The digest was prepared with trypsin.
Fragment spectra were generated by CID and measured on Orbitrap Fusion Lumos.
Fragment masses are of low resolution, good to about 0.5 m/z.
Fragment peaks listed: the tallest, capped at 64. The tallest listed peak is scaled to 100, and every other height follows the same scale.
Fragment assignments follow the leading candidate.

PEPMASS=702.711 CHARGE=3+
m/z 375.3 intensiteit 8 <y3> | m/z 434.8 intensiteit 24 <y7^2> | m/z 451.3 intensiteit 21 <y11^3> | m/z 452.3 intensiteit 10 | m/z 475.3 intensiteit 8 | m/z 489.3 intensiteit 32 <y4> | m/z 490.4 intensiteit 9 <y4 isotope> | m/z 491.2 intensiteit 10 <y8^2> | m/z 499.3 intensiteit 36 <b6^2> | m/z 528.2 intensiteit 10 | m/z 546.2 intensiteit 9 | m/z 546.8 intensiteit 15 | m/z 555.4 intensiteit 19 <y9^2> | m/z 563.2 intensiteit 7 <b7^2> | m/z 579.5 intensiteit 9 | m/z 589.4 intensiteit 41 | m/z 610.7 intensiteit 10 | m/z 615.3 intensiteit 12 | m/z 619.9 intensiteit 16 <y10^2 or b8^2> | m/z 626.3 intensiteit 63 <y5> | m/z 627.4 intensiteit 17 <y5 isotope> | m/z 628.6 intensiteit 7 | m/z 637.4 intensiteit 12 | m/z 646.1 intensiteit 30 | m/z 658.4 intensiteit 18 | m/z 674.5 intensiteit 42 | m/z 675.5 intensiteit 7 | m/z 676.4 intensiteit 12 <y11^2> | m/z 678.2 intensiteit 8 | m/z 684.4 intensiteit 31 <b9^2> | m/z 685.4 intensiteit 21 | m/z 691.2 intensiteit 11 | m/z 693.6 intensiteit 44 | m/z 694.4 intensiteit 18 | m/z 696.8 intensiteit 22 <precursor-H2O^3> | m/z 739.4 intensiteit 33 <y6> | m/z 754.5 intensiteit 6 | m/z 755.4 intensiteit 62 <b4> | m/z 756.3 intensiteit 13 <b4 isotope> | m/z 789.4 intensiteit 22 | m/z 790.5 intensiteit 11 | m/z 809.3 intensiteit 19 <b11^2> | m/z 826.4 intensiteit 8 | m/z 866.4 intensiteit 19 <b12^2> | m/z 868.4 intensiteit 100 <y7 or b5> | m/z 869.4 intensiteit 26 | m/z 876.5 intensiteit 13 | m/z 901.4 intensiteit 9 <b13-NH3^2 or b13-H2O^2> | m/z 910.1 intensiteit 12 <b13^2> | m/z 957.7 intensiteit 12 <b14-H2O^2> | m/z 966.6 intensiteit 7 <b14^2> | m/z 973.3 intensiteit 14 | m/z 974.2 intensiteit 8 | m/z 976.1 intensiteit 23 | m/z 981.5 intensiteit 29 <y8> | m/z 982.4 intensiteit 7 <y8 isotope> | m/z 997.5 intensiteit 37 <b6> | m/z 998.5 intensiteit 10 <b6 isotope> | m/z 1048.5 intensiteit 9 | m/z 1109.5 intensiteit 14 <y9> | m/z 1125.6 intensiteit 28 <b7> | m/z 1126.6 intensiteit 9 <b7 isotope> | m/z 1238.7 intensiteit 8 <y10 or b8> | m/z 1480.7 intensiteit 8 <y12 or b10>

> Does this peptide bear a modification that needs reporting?
Yes, modified as follows: a TMTpro tag on the N-terminus.

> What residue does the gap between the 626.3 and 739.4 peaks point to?
Gap: 113.1 | Match: leucine or isoleucine (L/I) | Residue mass: 113.1

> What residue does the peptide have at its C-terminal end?
R = arginine.

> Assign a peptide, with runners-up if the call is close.
- [TMTpro]-FSSELEQIELHNSIR, 0.99

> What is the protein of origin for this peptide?
Translation machinery-associated protein 16 (TMA16, Q96EY4), residues 85 to 99.

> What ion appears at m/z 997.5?
The ion b6 accounts for m/z 997.5: the first 6 residues (FSSELE), charge 1+.